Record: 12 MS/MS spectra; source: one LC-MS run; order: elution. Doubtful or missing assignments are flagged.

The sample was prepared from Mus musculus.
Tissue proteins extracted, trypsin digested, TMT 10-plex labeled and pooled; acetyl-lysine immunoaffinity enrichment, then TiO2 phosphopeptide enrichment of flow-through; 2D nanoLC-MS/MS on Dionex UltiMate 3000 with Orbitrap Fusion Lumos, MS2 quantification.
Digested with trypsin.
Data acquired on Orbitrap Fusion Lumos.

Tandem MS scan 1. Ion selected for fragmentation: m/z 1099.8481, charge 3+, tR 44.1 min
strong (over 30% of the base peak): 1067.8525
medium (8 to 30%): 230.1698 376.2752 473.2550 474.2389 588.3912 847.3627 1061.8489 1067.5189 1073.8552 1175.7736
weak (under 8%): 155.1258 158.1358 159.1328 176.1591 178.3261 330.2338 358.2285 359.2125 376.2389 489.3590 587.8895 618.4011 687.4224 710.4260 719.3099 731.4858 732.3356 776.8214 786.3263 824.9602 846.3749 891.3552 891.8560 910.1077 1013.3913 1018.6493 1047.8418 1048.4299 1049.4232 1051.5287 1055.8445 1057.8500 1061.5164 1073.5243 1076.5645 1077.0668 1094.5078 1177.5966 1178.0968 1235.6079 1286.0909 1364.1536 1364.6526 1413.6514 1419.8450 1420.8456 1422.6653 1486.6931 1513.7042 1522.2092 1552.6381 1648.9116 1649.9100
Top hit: (tmt)-QN(deam)GSNDS(ph)DRYSDNDEDSK(tmt)IELK(tmt) (0.90)
Chemical formula: C124[13C]12H217N33[15N]3O56P
Theoretical neutral mass: 3296.5290 Da
Source protein: Lamina-associated polypeptide 2, isoforms beta/delta/epsilon/gamma (Tmpo, Q61029)
Ions assigned: whole tag 230.1698 | b2+ 473.2550 | y6++ 588.3912 | y6+ 1175.7736 | y1+ 376.2752 | y2+ 489.3590 | y16-H3PO4++ iso1 1178.0968 | y14-NH3++ 1077.0668 | y3+ 618.4011 | b1+ 358.2285 | y8++ 710.4260 | y4+ 731.4858 | y20-H3PO4++ iso1 1364.6526 | b6+ 846.3749 | y10++ 824.9602 | y8+ iso1 1420.8456 | y14-H2O++ 1076.5645 | y8+ 1419.8450 | y10+ iso1 1649.9100 | a1+ 330.2338 | y16-H3PO4++ 1177.5966 | y10+ 1648.9116 | y20-H3PO4++ 1364.1536 | int. SK(tmt)IE 687.4224

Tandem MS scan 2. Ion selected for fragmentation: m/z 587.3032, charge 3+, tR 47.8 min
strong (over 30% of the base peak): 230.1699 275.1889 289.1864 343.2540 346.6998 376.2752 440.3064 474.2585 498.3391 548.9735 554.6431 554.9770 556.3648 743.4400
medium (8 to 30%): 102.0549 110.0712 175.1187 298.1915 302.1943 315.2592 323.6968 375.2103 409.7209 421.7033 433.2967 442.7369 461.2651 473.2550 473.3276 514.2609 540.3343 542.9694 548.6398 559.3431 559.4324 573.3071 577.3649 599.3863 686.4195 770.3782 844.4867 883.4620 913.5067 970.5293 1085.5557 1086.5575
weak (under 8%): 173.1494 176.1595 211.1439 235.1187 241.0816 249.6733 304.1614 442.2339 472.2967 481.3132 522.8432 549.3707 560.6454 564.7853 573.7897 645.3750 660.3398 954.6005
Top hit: (tmt)-LPHN(deam)GS(ph)TGSTPLLR (0.90)
Chemical formula: C70[13C]4H124N20[15N]O26P
Theoretical neutral mass: 1758.8869 Da
Source protein: Neuron navigator 2 (Nav2, V9GXT3)
Ions assigned: whole tag 230.1699 | b1+ 343.2540 | p-H3PO4+++ iso1 554.9770 | y4+ 498.3391 | b4++ 346.6998 | y7+ 743.4400 | p-H3PO4+++ 554.6431 | b2+ 440.3064 | b3++ 289.1864 | b3+ 577.3649 | immonium H 110.0712 | y10-H3PO4+ 970.5293 | b6-H3PO4++ 409.7209 | y1+ 175.1187 | b5++ 375.2103 | a1+ 315.2592 | y8+ 844.4867 | y11-H3PO4+ iso1 1086.5575 | y11-H3PO4+ 1085.5557 | y5+ 599.3863 | y6+ 686.4195 | y9-H3PO4+ 913.5067 | y13-H3PO4++ 660.3398 | y4-NH3+ 481.3132 | a3+ 549.3707 | int. PL 211.1439 | int. PH 235.1187 | y4++ 249.6733

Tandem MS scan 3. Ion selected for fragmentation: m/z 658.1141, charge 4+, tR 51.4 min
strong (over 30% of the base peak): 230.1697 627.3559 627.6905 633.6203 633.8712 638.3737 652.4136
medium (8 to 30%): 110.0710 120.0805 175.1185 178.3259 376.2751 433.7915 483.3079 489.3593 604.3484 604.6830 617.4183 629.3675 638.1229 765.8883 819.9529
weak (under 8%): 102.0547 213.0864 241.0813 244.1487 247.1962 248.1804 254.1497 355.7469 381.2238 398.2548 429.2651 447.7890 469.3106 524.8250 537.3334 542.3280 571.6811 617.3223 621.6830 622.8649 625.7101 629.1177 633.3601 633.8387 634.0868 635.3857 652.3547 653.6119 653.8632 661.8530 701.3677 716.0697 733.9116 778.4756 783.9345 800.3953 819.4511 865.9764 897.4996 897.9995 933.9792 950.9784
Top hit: (tmt)-RPAIAGVATTTSLRADS(ph)PPAVIR (0.50) / (tmt)-RPAIAGVAT(ph)TTSLRADSPPAVIR (0.25) / (tmt)-RPAIAGVATTTS(ph)LRADSPPAVIR (0.05) / other (0.20)
The doubt is over which residue is modified.
Ions assigned under the best match: p-H3PO4++++ iso1 633.8712 | y6+ 652.4136 | p-H3PO4++++ 633.6203 | whole tag 230.1697 | b16+++ iso1 604.6830 | b16+++ 604.3484 | y1+ 175.1185 | b8++ 483.3079 | y16-H3PO4++ iso1 819.9529 | b7++ 447.7890 | p-NH3++++ 653.8632 | b6-NH3+ 778.4756 | b16-NH3++ iso1 897.9995 | b14+++ 542.3280 | y15-H3PO4++ 783.9345 | b6++ 398.2548 | y16-H3PO4++ 819.4511 | y6-NH3+ 635.3857 | b3-NH3+ 537.3334 | b9-H2O++ 524.8250 | b16-NH3++ 897.4996 | p-H2O++++ 653.6119

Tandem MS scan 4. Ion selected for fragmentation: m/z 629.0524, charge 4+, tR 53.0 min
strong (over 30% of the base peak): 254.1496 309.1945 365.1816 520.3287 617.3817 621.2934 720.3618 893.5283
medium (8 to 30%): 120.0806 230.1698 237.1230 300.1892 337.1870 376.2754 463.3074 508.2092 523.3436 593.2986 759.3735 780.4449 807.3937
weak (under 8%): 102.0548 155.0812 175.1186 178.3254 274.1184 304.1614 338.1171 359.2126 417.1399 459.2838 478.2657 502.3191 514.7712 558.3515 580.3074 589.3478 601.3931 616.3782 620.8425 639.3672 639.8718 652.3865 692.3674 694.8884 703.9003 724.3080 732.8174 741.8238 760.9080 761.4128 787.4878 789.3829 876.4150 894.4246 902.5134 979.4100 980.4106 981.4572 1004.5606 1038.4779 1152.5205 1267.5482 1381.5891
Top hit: (tmt)-EC(mmts)LVSSSGNDNTEN(deam)GLPGSK(tmt) (0.90)
Chemical formula: C96[13C]8H171N25[15N]2O40S2
Theoretical neutral mass: 2512.1827 Da
Source protein: Sodium channel regulatory subunit beta-4 (Scn4b, Q7M729)
Ions assigned: y4+ 617.3817 | y4++ 309.1945 | b3+ 621.2934 | y3+ 520.3287 | b4+ 720.3618 | y1+ 376.2754 | y2+ 463.3074 | whole tag 230.1698 | b5+ 807.3937 | b2+ 508.2092 | y4-H2O++ 300.1892 | a3+ 593.2986 | b6-H2O+ 876.4150 | int. PG 155.0812 | b5-H2O+ 789.3829 | b7+ 981.4572 | b6+ 894.4246 | immonium E 102.0548 | b10+ 1267.5482 | b1+ 359.2126 | y7+ 902.5134 | b9+ 1152.5205 | b8+ 1038.4779 | y3-H2O+ 502.3191 | a4+ 692.3674 | y6+ 787.4878 | b11+ 1381.5891

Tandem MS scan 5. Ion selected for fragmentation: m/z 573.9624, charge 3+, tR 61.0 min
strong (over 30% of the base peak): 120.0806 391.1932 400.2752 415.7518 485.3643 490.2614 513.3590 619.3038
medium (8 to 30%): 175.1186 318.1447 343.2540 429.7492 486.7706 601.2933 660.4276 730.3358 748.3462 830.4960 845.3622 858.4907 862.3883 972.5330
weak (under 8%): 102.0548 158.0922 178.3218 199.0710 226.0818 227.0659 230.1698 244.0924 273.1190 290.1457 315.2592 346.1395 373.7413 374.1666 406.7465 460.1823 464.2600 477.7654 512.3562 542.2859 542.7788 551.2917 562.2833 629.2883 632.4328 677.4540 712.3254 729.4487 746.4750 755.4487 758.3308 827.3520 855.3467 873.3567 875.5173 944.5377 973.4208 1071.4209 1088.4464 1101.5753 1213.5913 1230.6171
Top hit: (tmt)-IGIFS(-h2o)ENEEVTDR (0.75) / (tmt)-IGIFSE(-h2o)NEEVTDR (0.15)
The doubt is over which residue is modified.
Source protein: Sarcoplasmic/endoplasmic reticulum calcium ATPase 1 (Atp2a1, Q8R429)
Ions assigned under the best match: b3+ 513.3590 | b2+ 400.2752 | y4+ 490.2614 | y5+ 619.3038 | y3+ 391.1932 | immonium F 120.0806 | a3+ 485.3643 | y1+ 175.1186 | y6+ 748.3462 | y7+ 862.3883 | b6+ 858.4907 | b7+ 972.5330 | y5-H2O+ 601.2933 | b4+ 660.4276 | y6-H2O+ 730.3358 | b1+ 343.2540 | a6+ 830.4960 | y7-NH3+ 845.3622 | whole tag 230.1698 | y2+ 290.1457 | y3-NH3+ 374.1666 | int. S(-h2o)E 199.0710 | immonium E 102.0548 | a1+ 315.2592 | int. FS(-h2o)EN 460.1823 | y2-NH3+ 273.1190 | b5+ 729.4487 | int. EN 244.0924 | int. EN-H2O 226.0818 | int. FS(-h2o)E 346.1395 | b8+ 1101.5753 | b9-NH3+ 1213.5913 | y1-NH3+ 158.0922 | a4+ 632.4328 | b9+ 1230.6171 | y8-H2O+ 973.4208 | a7+ 944.5377

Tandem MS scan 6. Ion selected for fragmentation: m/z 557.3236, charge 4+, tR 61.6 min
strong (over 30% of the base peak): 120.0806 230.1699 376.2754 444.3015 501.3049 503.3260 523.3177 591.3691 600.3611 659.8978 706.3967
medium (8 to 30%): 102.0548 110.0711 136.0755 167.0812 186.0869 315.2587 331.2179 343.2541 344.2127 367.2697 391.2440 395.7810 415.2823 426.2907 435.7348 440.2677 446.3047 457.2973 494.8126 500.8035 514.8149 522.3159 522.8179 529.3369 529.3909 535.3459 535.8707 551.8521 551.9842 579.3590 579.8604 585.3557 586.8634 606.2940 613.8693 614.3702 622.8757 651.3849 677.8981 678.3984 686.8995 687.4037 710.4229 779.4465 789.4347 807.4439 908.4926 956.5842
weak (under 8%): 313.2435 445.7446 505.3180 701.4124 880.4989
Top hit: (tmt)-LTFDTTFS(-h2o)PNTGK(tmt)K(tmt) (0.85) / other (0.15)
Chemical formula: C94[13C]12H167N20[15N]3O28
Theoretical neutral mass: 2225.2665 Da
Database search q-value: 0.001
Source protein: Non-selective voltage-gated ion channel VDAC2 (Vdac2, Q60930)
Ions assigned: b2+ 444.3015 | b4+ 706.3967 | y8++ 659.8978 | whole tag 230.1699 | y5++ 503.3260 | immonium F 120.0806 | y1+ 376.2754 | b3+ 591.3691 | b1+ 343.2541 | b5-H2O+ 789.4347 | int. S(-h2o)P 167.0812 | y9++ 710.4229 | b5+ 807.4439 | y6++ 551.8521 | y4++ 446.3047 | a4+ 678.3984 | b6+ 908.4926 | y8+++ 440.2677 | a1+ 315.2587 | y5-NH3++ 494.8126 | y3++ 395.7810 | a5+ 779.4465 | y7+++ 391.2440 | y2++ 367.2697 | b2-H2O+ 426.2907 | y8-NH3++ 651.3849 | a6+ 880.4989 | y9-H2O++ 701.4124

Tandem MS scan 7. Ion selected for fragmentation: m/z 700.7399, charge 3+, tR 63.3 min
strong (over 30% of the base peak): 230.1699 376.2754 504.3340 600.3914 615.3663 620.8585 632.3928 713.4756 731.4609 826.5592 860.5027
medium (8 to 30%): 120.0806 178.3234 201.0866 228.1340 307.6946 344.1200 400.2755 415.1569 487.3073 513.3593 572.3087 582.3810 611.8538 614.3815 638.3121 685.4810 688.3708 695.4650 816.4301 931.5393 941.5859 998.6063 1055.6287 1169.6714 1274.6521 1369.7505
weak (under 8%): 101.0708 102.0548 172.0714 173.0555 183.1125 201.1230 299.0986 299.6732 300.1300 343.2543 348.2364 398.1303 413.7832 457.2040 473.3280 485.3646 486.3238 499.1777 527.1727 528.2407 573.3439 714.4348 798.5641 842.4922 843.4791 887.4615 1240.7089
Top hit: (tmt)-LGISILN(deam)GGNAEVQQK(tmt) (0.99)
Chemical formula: C86[13C]8H160N22[15N]2O29
Theoretical neutral mass: 2099.1992 Da
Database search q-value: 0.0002
Source protein: Ryanodine receptor 1 (Ryr1, E9PZQ0)
Ions assigned: b5+ 713.4756 | b6+ 826.5592 | y1+ 376.2754 | y3+ 632.3928 | y2+ 504.3340 | y4+ 731.4609 | b4+ 600.3914 | whole tag 230.1699 | y3-NH3+ 615.3663 | y5+ 860.5027 | b7+ 941.5859 | b3+ 513.3593 | b5-H2O+ 695.4650 | b4-H2O+ 582.3810 | a5+ 685.4810 | b9+ 1055.6287 | y2-NH3+ 487.3073 | b12+ 1369.7505 | b10+ 1169.6714 | b8+ 998.6063 | int. N(deam)GGN 344.1200 | y6+ 931.5393 | b2+ 400.2755 | y10+ 1274.6521 | int. AE 201.0866 | y3-H2O+ 614.3815 | int. VQ 228.1340 | b11+ 1240.7089 | a3+ 485.3646 | b1+ 343.2543 | y2-H2O+ 486.3238 | a6+ 798.5641 | y5-H2O+ 842.4922 | int. IS 201.1230 | immonium E 102.0548 | int. IS-H2O 183.1125 | int. GGNA 300.1300 | y4-NH3+ 714.4348 | y5-NH3+ 843.4791 | int. N(deam)G 173.0555 | immonium Q 101.0708 | int. GN 172.0714

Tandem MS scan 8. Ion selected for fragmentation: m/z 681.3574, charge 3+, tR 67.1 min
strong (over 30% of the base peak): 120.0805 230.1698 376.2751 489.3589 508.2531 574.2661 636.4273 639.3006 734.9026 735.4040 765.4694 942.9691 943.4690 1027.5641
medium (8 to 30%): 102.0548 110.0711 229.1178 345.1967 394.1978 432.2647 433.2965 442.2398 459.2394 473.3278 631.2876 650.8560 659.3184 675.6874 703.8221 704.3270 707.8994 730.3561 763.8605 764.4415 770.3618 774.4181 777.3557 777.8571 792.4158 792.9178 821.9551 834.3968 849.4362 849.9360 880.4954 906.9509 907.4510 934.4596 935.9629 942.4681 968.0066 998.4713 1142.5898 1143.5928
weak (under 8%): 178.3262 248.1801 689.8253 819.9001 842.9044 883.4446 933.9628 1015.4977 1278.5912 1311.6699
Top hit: (tmt)-N(deam)NDGRIDFDEFLK(tmt) (0.95)
Chemical formula: C85[13C]8H142N20[15N]2O29
Theoretical neutral mass: 2041.0522 Da
Source protein: Troponin C, skeletal muscle (Tnnc2, P20801)
Ions assigned: y10++ iso1 735.4040 | b7++ 508.2531 | whole tag 230.1698 | y1+ 376.2751 | b3+ 574.2661 | b9++ 639.3006 | y10++ 734.9026 | y4+ 765.4694 | y2+ 489.3589 | y6+ 1027.5641 | immonium F 120.0805 | y3+ 636.4273 | b10++ iso1 704.3270 | b5-NH3+ 770.3618 | b5++ 394.1978 | b10++ 703.8221 | b7-NH3+ 998.4713 | b2+ 459.2394 | y5+ 880.4954 | y11++ iso1 792.9178 | y12++ iso1 849.9360 | b11++ iso1 777.8571 | int. DGRI 442.2398 | y7+ iso1 1143.5928 | b1+ 345.1967 | p-NH3+++ 675.6874 | immonium E 102.0548 | y12++ 849.4362 | b4+ 631.2876 | y11++ 792.4158 | y7+ 1142.5898 | b11++ 777.3557 | int. ID 229.1178 | b7+ 1015.4977 | b6-NH3+ 883.4446

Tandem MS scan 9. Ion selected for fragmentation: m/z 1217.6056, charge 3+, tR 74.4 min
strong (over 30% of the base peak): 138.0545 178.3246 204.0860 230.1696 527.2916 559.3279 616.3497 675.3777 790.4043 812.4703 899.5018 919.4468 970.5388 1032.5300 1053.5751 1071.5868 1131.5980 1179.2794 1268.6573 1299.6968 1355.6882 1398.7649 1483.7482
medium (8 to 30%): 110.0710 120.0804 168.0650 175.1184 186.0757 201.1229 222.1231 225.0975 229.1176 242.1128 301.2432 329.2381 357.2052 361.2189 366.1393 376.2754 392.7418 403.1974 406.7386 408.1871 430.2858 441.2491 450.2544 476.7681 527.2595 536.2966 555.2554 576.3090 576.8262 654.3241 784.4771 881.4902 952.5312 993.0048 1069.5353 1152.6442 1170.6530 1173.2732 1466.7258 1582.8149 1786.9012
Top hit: (tmt)-VTQ(deam)GPVS(ph)ATVEVTSPTGFVQSHVLEDVSQSVR (0.90)
Chemical formula: C152[13C]4H254N40[15N]O57P
Theoretical neutral mass: 3649.8079 Da
Source protein: Synemin (Synm, Q70IV5)
Ions assigned: y9+ 1032.5300 | y6+ 675.3777 | b6+ 812.4703 | b4+ 616.3497 | y12+ 1355.6882 | whole tag 230.1696 | y10+ 1131.5980 | y11+ 1268.6573 | y13+ 1483.7482 | y7+ 790.4043 | b3+ 559.3279 | b9-H3PO4+ 1053.5751 | y8+ 919.4468 | y5+ 576.3090 | y1+ 175.1184 | b1+ 329.2381 | y14+ 1582.8149 | y18++ 993.0048 | a6+ 784.4771 | a1+ 301.2432 | b10-H3PO4+ 1152.6442 | b2+ 430.2858 | b7-H3PO4+ 881.4902 | y13-NH3+ 1466.7258 | b8-H3PO4+ 952.5312 | immonium H 110.0710 | y3+ 361.2189 | int. TV 201.1229 | int. VE 229.1176 | immonium F 120.0804 | y16+ 1786.9012 | int. SH 225.0975 | int. PTGF 403.1974

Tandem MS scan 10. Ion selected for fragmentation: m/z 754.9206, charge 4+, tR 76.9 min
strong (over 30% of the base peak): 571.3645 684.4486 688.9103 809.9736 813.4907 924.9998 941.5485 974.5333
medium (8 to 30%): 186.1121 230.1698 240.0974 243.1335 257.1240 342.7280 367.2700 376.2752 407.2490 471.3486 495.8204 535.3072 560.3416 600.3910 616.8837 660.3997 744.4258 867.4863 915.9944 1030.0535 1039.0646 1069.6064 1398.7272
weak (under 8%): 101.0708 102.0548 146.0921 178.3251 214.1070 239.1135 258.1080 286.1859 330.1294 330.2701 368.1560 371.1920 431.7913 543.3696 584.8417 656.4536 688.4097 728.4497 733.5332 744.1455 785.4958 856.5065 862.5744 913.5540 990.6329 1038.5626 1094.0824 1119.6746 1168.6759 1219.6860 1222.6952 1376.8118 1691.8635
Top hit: (tmt)-IK(succ)LEQQVDDLEGSLEQEK(tmt)K(tmt) (0.90)
Chemical formula: C123[13C]12H225N28[15N]3O45
Theoretical neutral mass: 3015.6584 Da
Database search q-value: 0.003
Ions assigned: b2+ 571.3645 | y8++ 688.9103 | y12++ 924.9998 | b4+ 813.4907 | b3+ 684.4486 | y10++ 809.9736 | b5+ 941.5485 | y13++ 974.5333 | whole tag 230.1698 | y11++ 867.4863 | b6+ 1069.6064 | int. EQ-H2O 240.0974 | y7++ 660.3997 | y4++ 495.8204 | y5++ 560.3416 | y1+ 376.2752 | b6++ 535.3072 | y6++ 616.8837 | int. QQ 257.1240 | y9-H2O++ 744.4258 | y14++ iso1 1039.0646 | y12-H2O++ 915.9944 | int. LE 243.1335 | y14-NH3++ 1030.0535 | b4++ 407.2490 | y2++ 367.2700 | b3++ 342.7280 | b9+ 1398.7272 | int. VDD 330.1294 | a2+ 543.3696 | y5+ 1119.6746 | immonium Q 101.0708 | a4+ 785.4958 | y15-NH3++ 1094.0824 | y4+ 990.6329 | y14++ 1038.5626 | y8+ 1376.8118 | b2++ 286.1859 | a3+ 656.4536 | y2+ 733.5332 | immonium E 102.0548 | int. EQ 258.1080 | y3+ 862.5744 | a5+ 913.5540 | int. LEQ 371.1920 | y3++ 431.7913 | b7+ 1168.6759 | b7++ 584.8417

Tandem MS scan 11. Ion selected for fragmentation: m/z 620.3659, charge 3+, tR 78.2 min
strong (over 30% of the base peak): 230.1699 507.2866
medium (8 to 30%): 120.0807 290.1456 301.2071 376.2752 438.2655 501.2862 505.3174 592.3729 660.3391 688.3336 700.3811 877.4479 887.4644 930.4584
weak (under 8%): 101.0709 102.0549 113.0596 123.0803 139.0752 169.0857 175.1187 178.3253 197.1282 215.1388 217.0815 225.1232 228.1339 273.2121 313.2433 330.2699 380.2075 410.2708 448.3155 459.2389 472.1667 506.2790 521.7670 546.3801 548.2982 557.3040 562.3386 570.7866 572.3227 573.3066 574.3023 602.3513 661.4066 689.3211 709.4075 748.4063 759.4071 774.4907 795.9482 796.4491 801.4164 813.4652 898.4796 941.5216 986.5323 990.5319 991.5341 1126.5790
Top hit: (tmt)-DSQ(deam)VVQVVLDGLK(tmt) (0.85) / other (0.15)
Chemical formula: C77[13C]8H145N17[15N]2O26
Theoretical neutral mass: 1858.0817 Da
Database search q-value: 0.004
Source protein: Importin subunit alpha-4 (Kpna3, O35344)
Ions assigned: whole tag 230.1699 | y1+ 376.2752 | b6+ 887.4644 | b4+ 660.3391 | y4+ 661.4066 | y3+ 546.3801 | b5+ 759.4071 | immonium Q 101.0709 | y5+ 774.4907 | b7+ 986.5323

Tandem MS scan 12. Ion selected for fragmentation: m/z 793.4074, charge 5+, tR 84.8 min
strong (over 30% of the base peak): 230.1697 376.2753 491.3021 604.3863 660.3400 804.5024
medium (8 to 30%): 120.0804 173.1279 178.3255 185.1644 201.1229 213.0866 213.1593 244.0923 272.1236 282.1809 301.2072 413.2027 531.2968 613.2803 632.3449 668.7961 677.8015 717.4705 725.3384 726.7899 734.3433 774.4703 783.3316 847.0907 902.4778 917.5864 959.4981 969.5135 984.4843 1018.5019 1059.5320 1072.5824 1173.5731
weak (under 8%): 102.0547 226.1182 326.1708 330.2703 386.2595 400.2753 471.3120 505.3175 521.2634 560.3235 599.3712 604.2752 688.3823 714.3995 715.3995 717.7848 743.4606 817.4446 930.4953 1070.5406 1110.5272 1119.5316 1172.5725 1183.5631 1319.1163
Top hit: (tmt)-ATEEPS(ph)GTGS(ph)DELIK(tmt)SDQVNGVLVLSLLDK(tmt) via the M+1 peak (0.60) / (tmt)-ATEEPSGT(ph)GS(ph)DELIK(tmt)SDQVNGVLVLSLLDK(tmt) via the M+1 peak (0.25) / other (0.15)
The doubt is over which residue is modified.
Source protein: Caveolae-associated protein 1 (Cavin1, O54724)
Ions assigned under the best match: y2+ 491.3021 | b4+ 660.3400 | y3+ 604.3863 | y1+ 376.2753 | whole tag 230.1697 | y5+ 804.5024 | y4+ 717.4705 | b3+ 531.2968 | y6+ 917.5864 | a4+ 632.3449 | int. LS 201.1229 | b15-H3PO4++ 1018.5019 | int. DQ 244.0923 | int. VL-CO 185.1644 | b8-H3PO4+ 984.4843 | int. LS-CO 173.1279 | b1+ 301.2072 | int. VL 213.1593 | int. K(tmt)SDQ 688.3823 | b17-H3PO4++ 1119.5316 | int. K(tmt)SD 560.3235 | b18-H3PO4++ 1183.5631 | immonium E 102.0547